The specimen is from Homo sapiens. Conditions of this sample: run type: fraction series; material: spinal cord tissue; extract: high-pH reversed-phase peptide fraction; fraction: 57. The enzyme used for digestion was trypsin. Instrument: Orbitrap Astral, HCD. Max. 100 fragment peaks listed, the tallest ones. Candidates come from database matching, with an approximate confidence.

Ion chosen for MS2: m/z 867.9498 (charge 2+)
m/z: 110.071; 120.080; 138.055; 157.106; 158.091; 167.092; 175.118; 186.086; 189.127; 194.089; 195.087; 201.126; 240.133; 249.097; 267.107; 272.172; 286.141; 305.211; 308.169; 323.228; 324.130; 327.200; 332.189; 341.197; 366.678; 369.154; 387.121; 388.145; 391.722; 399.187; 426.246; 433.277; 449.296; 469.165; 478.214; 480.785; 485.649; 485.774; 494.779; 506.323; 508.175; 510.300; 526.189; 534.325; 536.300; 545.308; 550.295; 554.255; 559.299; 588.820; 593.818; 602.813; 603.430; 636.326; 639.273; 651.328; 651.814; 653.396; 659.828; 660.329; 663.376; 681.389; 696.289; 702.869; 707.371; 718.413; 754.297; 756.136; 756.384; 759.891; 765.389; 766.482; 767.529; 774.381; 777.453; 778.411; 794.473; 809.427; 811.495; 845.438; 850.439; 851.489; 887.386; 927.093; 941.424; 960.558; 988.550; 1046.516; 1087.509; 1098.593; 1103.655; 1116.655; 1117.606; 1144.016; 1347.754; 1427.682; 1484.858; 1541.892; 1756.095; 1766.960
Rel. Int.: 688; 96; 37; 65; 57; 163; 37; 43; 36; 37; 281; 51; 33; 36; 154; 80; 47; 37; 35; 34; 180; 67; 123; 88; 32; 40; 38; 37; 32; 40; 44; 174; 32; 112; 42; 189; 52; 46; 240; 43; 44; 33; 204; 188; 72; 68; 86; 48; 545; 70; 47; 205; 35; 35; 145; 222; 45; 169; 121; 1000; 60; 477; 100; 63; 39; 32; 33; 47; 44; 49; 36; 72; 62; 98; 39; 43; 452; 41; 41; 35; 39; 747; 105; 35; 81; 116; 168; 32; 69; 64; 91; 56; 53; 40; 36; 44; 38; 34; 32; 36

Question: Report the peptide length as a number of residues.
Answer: Length: 13 residues.

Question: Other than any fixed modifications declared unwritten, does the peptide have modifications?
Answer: Yes, specifically a TMTpro tag on the N-terminus.

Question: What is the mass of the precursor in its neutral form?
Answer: Using (m/z − 1.00728) × 2, the mass is 1733.885 Da.

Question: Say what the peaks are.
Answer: 189.13 y2 +AV, 941.42 y9, 651.81 y12²⁺ +TFI, 433.28 b1 +(tmtpro)-Q, 534.33 b2 +T, 681.39 b3 +F, 794.47 b4 +I, 851.49 b5 +G, 988.55 b6 +H, 494.78 b6²⁺, 1117.61 b7 +E, 559.30 b7²⁺, 602.81 b8²⁺ +S, 660.33 b9²⁺ +D, 809.43 b12²⁺ +INA, 286.14 y3-NH3, 663.38 b3-H2O, 777.45 b4-NH3, 485.77 b6-H2O²⁺, 550.30 b7-H2O²⁺, 593.82 b8-H2O²⁺, 651.33 b9-H2O²⁺, 765.39 b11-NH3²⁺, 506.32 a2, 653.40 a3, 960.56 a6, 158.09 int. NA-CO, 167.09 int. GH-CO, 186.09 int. NA, 195.09 int. GH, 249.10 int. HE-H2O, 267.11 int. HE, 308.17 int. IGH, 324.13 int. GHE, 469.17 int. HESD, 110.07 H immonium, 120.08 F immonium, 305.21 whole tag

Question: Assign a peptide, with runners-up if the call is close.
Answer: {"(tmtpro)-QTFIGHESDINAV": "firm"}

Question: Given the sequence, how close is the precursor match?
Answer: Theoretical m/z 867.9527; mass error -3.4 ppm.

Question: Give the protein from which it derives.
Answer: Guanine nucleotide-binding protein G(I)/G(S)/G(T) subunit beta-2 (GNB2, P62879), residues 220 to 232.

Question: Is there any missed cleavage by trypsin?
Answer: No, none.

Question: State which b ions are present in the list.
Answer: b1, b2, b3, b4, b5, b6, b7, b8, b9 and b12.